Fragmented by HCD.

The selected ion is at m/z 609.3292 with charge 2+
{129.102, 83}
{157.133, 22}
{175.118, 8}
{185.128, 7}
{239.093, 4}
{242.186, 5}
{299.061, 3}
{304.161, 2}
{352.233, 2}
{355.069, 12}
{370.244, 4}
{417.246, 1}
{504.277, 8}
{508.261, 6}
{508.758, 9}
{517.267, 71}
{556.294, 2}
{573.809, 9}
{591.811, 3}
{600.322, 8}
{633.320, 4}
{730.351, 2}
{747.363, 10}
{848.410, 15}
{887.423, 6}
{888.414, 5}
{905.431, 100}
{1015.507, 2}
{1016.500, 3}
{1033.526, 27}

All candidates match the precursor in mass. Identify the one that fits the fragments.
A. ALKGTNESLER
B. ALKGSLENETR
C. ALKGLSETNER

A; ALKGTNESLER.

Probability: 0.99
Annotation:
  175.12 y1
  304.16 y2
  417.25 y3
  504.28 y4
  633.32 y5
  747.36 y6
  848.41 y7
  905.43 y8
  1033.53 y9
  517.27 y9 2+
  573.81 y10 2+
  185.13 b2
  370.24 b4
  887.42 y8-H2O
  1015.51 y9-H2O
  1016.50 y9-NH3
  508.26 y9-H2O 2+
  508.76 y9-NH3 2+
  352.23 b4-H2O
  157.13 a2
  600.32 p-H2O 2+
  242.19 int. LK